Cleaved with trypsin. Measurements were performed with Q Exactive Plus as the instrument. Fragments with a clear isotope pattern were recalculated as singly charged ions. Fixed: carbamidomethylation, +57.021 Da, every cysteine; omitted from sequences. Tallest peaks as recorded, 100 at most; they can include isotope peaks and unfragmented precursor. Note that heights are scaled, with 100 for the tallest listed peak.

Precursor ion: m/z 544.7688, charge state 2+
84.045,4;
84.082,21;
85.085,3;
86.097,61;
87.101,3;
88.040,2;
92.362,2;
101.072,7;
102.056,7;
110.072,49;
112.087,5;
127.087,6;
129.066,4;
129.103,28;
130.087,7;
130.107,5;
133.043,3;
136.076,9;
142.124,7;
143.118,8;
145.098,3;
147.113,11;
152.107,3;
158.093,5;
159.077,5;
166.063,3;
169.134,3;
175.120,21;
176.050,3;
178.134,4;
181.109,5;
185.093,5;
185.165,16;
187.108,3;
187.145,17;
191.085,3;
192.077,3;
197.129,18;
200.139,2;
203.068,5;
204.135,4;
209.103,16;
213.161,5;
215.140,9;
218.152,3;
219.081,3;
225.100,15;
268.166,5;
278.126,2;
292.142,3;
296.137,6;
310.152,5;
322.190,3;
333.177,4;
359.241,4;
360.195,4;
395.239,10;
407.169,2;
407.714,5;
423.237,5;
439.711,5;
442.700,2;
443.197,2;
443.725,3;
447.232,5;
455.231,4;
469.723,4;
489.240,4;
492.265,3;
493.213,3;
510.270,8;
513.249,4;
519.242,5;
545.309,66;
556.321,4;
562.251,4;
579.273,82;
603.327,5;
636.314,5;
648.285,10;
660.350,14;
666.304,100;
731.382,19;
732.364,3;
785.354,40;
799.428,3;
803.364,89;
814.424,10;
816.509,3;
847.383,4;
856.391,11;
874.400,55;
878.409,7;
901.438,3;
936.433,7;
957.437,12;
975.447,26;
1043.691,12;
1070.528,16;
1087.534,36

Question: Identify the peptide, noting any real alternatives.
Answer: LTAHSPCFR
Estimated confidence: confident

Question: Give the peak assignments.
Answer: immonium L/I (86.10); immonium L/I isotope (87.10); immonium H (110.07); immonium R-NH3 (112.09); immonium C(cam) (133.04); y(1)-NH3 (158.09); y(1) (175.12); int(AH-CO) (181.11); int(SP) (185.09); a(2) (187.15); b(2)-H2O (197.13); int(AH) (209.10); b(2) (215.14); int(HS) (225.10); b(3)-H2O (268.17); int(AHS-H2O) (278.13); int(TAH-H2O) (292.14); int(AHS) (296.14); int(TAH) (310.15); y(2) (322.19); a(4) (395.24); b(4) (423.24); b(5) (510.27); y(4)-NH3 (562.25); y(4) (579.27); y(5) (666.30); y(6)-H2O (785.35); y(6) (803.36); y(7)-H2O (856.39); y(7) (874.40); y(8)-H2O (957.44); y(8) (975.45)

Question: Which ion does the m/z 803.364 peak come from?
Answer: You are looking at y(6) at m/z 803.364, which corresponds to the last 6 residues (HSPCFR), charge 1+.